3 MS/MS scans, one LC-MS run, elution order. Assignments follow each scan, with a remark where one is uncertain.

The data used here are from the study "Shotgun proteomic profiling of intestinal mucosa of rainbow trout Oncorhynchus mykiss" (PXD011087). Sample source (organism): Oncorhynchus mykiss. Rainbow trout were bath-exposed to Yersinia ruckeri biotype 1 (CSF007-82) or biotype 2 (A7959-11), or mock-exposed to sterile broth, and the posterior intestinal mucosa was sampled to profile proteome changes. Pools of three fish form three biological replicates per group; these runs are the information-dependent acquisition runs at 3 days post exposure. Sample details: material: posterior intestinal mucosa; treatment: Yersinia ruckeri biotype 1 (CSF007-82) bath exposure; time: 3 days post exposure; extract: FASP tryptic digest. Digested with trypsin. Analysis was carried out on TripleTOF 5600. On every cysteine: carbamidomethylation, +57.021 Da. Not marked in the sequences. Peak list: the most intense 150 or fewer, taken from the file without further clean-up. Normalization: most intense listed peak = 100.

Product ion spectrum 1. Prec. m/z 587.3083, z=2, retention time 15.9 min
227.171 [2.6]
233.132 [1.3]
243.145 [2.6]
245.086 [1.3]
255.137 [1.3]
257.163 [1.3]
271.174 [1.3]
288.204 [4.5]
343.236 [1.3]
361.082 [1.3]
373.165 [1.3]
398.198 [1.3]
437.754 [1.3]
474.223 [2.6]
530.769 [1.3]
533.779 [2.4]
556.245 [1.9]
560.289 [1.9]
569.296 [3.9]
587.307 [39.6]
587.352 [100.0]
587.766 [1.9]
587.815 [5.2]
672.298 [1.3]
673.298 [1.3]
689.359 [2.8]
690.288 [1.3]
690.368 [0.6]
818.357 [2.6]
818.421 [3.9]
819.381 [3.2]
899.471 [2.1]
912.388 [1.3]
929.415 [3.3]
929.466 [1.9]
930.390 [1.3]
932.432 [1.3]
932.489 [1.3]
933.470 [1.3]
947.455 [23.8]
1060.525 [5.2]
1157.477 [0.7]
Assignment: LLQAGDCGALR - low; alternatively IIEEEERQK - very low
Explained peaks (best match): 587.31: parent^2, 947.46: y9, 1060.53: y10, 288.20: y2, 819.38: y8, 474.22: y9^2, 530.77: y10^2, 271.17: y2-17

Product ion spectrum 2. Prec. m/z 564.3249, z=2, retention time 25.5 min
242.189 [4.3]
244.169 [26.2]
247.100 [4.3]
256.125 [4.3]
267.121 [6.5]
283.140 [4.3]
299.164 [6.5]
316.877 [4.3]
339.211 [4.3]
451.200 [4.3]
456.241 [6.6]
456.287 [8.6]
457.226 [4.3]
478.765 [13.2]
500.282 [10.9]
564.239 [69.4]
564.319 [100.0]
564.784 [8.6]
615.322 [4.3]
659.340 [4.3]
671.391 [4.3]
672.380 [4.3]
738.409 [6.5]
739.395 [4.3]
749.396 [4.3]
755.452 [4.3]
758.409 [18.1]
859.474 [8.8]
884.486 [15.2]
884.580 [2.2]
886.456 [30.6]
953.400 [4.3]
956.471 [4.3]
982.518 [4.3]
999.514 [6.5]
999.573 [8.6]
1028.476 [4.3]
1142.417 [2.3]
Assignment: KINLANTEPK - medium
Explained peaks: 886.46: y8, 244.17: y2, 884.49: b8, 500.28: y9^2, 999.57: y9, 456.24: y4-18, 738.41: b7-17, 242.19: b2, 339.21: b3-17, 457.23: y4-17, 659.34: y6, 755.45: b7, 982.52: y9-17

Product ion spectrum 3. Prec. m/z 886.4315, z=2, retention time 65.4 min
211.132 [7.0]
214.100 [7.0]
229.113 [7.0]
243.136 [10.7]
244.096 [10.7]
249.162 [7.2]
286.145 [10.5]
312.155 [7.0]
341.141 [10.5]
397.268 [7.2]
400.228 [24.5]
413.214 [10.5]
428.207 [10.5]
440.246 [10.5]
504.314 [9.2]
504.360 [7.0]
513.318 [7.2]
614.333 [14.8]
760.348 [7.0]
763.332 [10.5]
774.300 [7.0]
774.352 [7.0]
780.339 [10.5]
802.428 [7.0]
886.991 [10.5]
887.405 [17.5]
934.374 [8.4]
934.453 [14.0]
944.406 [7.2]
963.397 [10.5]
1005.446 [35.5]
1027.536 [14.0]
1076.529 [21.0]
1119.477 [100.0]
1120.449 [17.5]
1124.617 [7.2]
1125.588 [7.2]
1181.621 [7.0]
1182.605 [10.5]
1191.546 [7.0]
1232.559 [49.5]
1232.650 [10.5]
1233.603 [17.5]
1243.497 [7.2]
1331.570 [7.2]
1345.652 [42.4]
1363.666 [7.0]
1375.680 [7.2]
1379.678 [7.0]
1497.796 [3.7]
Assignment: no reliable match